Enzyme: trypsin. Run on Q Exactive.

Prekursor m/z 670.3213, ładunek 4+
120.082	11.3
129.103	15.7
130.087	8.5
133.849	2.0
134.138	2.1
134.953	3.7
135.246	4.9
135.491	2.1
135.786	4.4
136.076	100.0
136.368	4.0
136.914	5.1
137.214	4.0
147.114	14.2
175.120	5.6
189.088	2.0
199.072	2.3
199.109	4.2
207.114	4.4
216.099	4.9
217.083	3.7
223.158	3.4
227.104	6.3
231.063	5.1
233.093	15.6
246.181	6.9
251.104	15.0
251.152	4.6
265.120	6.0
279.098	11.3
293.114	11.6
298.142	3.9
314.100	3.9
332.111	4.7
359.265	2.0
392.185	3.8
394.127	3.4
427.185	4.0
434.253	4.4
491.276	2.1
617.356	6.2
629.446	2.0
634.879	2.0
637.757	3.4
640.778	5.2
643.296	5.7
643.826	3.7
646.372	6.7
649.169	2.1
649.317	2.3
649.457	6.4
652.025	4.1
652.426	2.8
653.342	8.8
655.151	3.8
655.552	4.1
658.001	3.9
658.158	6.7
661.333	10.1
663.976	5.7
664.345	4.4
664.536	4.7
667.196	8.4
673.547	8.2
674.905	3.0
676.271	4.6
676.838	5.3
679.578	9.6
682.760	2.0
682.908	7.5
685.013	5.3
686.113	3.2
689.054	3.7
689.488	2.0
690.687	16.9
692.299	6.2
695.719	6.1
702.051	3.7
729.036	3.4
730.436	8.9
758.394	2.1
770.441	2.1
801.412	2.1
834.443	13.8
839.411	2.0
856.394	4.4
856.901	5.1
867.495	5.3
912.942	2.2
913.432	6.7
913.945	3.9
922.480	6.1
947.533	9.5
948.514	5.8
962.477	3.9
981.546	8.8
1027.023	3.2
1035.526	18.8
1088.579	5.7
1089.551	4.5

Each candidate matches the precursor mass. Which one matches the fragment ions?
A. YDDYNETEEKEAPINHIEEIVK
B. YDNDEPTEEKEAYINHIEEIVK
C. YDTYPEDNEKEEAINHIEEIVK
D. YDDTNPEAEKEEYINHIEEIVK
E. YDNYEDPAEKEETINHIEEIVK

D, sequence YDDTNPEAEKEEYINHIEEIVK. Match counts for b and y ions: 11 for A, 11 for B, 10 for C, 15 for D and 10 for E.

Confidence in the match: near certain
Matched peaks: 129.103 y1-H2O | 130.087 y1-NH3 | 136.076 immonium Y | 147.114 y1 | 246.181 y2 | 251.104 a2 | 279.098 b2 | 298.142 PEA internal | 314.100 DDT-H2O internal | 332.111 DDT internal | 359.265 y3 | 394.127 b3 | 427.185 PEAE internal | 434.253 y7²⁺ | 491.276 y8²⁺ | 617.356 y5 | 637.757 b11-H2O²⁺ | 690.687 y17³⁺ | 730.436 y6 | 758.394 y12²⁺ | 867.495 y7 | 922.480 y15²⁺ | 981.546 y8 | 1027.023 y17-NH3²⁺ | 1035.526 y17²⁺